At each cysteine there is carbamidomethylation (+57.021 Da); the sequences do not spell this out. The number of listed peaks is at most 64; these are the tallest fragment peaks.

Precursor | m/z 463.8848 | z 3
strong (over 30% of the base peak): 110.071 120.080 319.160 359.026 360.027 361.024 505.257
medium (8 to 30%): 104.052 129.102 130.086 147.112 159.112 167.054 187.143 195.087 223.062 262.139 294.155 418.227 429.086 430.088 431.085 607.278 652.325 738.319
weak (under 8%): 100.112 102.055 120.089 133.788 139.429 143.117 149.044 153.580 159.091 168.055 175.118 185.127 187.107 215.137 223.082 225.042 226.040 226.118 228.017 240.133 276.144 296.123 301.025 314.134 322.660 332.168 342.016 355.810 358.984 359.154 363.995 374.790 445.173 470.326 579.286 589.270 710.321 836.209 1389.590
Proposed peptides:
#1 VGHPSEMFSVGDK (firm, 99%)
Mods: none
Calculated monoisotopic mass: 1388.6395 Da
Backbone bonds with an ion: 8 of 12
Protein: Small ribosomal subunit protein bS1 (rpsA, A0A0K2G782)
Protein positions: 236-248
Species: Nitrospira moscoviensis
What each peak is: [(147.11, "y1"), (262.14, "y2"), (319.16, "y3"), (418.23, "y4"), (505.26, "y5"), (652.33, "y6"), (294.16, "b3"), (607.28, "b6"), (738.32, "b7"), (130.09, "y1-NH3"), (276.14, "b3-H2O"), (589.27, "b6-H2O"), (129.10, "a2"), (579.29, "a6"), (710.32, "a7"), (159.11, "int. SV-CO"), (187.11, "int. SV"), (195.09, "int. GH"), (296.12, "int. PSE-H2O"), (314.13, "int. PSE"), (359.15, "int. SVGD"), (445.17, "int. PSEM"), (102.06, "immonium E"), (104.05, "immonium M"), (110.07, "immonium H"), (120.08, "immonium F")]

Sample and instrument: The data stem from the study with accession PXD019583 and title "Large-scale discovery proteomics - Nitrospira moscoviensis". Sample origin: Nitrospira moscoviensis. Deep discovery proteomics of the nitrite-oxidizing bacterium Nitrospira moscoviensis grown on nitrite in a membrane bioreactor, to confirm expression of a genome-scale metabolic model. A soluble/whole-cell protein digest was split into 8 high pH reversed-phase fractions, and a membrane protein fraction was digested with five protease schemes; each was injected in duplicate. The sample: run type: fraction series; strain: M-1; genome: NZ_CP011801.1; material: cells; medium: NOB mineral salts medium with nitrite; setting: membrane bioreactor, steady state; extract: soluble protein fraction, high pH reversed-phase fractionated; fraction: high pH fraction 5. Digestion enzyme: trypsin. Mass spectrometer used: Q Exactive.